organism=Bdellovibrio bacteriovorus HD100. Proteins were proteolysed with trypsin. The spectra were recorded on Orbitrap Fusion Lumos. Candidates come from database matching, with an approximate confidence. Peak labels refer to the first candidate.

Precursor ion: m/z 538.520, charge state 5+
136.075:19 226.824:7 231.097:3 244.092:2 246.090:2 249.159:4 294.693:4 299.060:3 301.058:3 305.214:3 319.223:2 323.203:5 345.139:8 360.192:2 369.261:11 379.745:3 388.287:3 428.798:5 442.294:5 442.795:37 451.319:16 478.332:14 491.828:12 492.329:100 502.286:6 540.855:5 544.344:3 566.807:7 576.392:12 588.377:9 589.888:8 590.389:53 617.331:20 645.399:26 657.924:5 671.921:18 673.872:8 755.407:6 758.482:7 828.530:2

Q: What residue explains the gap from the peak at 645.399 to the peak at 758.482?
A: gap=113.083; residue=leucine or isoleucine (L/I); residue mass=113.084

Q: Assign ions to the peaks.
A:
492.329 b3^2
590.389 b5^2
442.795 b2^2
645.399 y3
617.331 y8^2
136.075 immonium Y
671.921 b6^2
451.319 y1
369.261 b1^2
588.377 y2
345.139 internal TEN
673.872 y9^2
566.807 y7^2
758.482 y4
502.286 y6^2
755.407 y10^2
323.203 y3^2
540.855 b4^2
294.693 y2^2
379.745 y4^2
305.214 intact tag
231.097 internal TE
244.092 internal EN
360.192 internal PVY
246.090 internal NM

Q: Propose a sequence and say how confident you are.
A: [+304.2071]-K[+304.2071]FVPVYITENMIGHK[+304.2071] [99%]

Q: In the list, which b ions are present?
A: b1, b2, b3, b4, b5 and b6.

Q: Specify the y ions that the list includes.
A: y1, y2, y3, y4, y6, y7, y8, y9 and y10.

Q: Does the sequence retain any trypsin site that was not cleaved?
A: The peptide has 1, after K1.